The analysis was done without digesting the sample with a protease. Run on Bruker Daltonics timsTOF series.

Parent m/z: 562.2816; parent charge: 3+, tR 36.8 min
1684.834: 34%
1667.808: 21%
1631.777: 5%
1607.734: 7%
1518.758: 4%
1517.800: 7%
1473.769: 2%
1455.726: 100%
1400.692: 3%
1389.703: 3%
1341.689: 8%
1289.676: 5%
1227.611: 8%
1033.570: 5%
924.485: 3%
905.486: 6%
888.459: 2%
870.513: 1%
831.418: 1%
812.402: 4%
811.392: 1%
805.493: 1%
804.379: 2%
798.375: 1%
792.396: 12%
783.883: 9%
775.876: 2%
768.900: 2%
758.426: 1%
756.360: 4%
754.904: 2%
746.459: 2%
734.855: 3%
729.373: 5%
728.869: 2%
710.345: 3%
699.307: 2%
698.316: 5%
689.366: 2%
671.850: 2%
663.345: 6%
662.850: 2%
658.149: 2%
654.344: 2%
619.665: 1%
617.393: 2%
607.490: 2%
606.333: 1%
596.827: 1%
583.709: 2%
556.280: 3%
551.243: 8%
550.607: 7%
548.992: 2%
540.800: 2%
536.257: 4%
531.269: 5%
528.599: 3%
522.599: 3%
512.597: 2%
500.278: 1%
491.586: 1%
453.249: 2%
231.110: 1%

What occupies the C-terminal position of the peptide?
Methionine [M].

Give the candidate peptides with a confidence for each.
TQNNFRLLFKGSEM
Confidence in the match: near certain

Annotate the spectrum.
* 528.60 = y13+++
* 540.80 = y9++
* 551.24 = y5+
* 556.28 = parent-H2O+++
* 698.32 = y6+
* 783.88 = y13-NH3++
* 792.40 = y13++
* 811.39 = y7+
* 924.49 = y8+
* 1341.69 = y11+
* 1389.70 = b12-NH3+
* 1455.73 = y12+
* 1518.76 = b13-NH3+
* 1684.83 = parent+